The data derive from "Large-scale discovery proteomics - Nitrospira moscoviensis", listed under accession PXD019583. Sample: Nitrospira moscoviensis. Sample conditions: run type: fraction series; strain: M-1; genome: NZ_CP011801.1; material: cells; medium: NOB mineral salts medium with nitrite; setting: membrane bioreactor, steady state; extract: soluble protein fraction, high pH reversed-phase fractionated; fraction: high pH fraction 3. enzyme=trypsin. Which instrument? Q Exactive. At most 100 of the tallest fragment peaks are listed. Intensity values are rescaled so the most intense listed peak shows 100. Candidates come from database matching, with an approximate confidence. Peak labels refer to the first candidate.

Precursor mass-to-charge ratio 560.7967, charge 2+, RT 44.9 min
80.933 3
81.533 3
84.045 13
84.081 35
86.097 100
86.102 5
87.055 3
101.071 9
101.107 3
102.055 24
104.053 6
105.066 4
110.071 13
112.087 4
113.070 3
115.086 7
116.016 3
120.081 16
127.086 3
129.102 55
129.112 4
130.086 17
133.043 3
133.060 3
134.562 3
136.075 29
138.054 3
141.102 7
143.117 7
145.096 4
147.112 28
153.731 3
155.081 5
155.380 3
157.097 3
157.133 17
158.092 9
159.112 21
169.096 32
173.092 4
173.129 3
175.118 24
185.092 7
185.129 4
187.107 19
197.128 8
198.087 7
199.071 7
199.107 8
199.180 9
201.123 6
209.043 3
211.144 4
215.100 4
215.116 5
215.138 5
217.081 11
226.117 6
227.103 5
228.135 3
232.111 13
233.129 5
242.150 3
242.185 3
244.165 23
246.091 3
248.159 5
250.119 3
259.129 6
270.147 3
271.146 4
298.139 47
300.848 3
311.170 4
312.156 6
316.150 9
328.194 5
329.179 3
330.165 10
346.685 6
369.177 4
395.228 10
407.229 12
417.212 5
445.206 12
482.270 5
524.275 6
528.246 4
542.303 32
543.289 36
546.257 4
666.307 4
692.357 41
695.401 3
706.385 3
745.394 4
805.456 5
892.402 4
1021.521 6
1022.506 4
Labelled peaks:
  147.112 y1 +K
  248.159 y2 +T
  395.228 y3 +F
  524.275 y4 +E
  692.357 y6 +PA
  346.685 y6++
  805.456 y7 +L
  1021.521 y9 +SE
  187.107 b2 +VS
  316.150 b3 +E
  129.102 y1-H2O
  130.086 y1-NH3
  169.096 b2-H2O
  298.139 b3-H2O
  159.112 a2
  312.156 SEL-H2O internal
  330.165 SEL internal
  445.206 PAEF internal
  546.257 PAEFT internal
  84.045 imm(E-H2O)
  84.081 imm(K-NH3)
  86.097 imm(L/I)
  101.107 imm(K)
  102.055 imm(E)
  120.081 imm(F)
Leading candidate: VSELPAEFTK - high
PTMs: none
Precursor error: -2.1 ppm
Backbone bonds with an ion: 8 of 9
Source protein: Uncharacterized protein (NITMOv2_2944, A0A0K2GEQ7)
Protein positions: 165-174
Taxon: Nitrospira moscoviensis
Precursor neutral mass: 1119.579 Da